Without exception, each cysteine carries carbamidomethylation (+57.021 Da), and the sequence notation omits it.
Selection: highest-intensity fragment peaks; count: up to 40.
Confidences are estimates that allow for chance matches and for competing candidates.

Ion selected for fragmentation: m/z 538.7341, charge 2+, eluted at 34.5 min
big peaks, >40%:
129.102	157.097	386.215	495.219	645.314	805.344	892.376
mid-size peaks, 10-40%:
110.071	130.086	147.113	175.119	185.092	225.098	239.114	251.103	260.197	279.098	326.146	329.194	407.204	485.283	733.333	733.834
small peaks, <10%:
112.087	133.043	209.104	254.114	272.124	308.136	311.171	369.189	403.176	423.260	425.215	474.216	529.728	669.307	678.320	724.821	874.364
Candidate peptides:
1. SPSCCVGPGR (confident)
Mass error: -0.2 ppm
Share of listed intensity explained: 61%
Bond coverage: 8 of 9
Order taken from the database: P8-G9
Peaks accounted for:
  112.087 immonium R-NH3
  133.043 immonium C(cam)
  157.097 a2
  175.119 y1
  185.092 b2
  254.114 b3-H2O
  272.124 b3
  311.171 VGPG internal
  329.194 y3
  369.189 y4-NH3
  386.215 y4
  403.176 y7++
  485.283 y5
  495.219 y9++
  529.728 parent-H2O++
  645.314 y6
  805.344 y7
  874.364 y8-H2O
  892.376 y8

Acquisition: The peptides come from proteins digested with trypsin. Tandem mass spectra were obtained on Orbitrap Exploris 480 by means of HCD fragmentation.